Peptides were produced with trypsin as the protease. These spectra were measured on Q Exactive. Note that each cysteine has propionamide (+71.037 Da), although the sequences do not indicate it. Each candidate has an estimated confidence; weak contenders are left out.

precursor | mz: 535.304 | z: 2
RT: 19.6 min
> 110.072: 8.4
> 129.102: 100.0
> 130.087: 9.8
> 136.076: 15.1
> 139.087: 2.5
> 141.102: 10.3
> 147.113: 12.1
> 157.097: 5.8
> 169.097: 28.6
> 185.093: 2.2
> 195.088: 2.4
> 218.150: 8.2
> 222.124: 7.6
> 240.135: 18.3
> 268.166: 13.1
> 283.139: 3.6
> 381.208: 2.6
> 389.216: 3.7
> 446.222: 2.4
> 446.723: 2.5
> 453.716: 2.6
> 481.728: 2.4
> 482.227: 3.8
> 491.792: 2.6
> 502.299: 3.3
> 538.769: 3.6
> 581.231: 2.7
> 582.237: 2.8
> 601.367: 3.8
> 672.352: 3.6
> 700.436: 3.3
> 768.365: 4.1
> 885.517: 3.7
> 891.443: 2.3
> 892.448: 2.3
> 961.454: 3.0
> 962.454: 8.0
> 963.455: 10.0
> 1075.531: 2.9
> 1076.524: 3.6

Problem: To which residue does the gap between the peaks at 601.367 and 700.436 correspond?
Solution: The match is valine (V): gap 99.069, residue mass 99.068.

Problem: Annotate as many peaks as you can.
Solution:
mz,ion
147.113,y1
389.216,y4
502.299,y5
601.367,y6
700.436,y7
885.517,y9
491.792,y10++
185.093,b2
129.102,y1-H2O
130.087,y1-NH3
157.097,a2

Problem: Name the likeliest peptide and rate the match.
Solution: {"SPGQVVIAGNK": 0.99}

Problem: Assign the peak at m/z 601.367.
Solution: The ion at m/z 601.367 is y6, corresponding to the last 6 residues (VIAGNK), charge 1+.

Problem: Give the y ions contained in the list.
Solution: y1, y4, y5, y6, y7, y9 and y10.

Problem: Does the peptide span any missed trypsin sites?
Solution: No site was missed.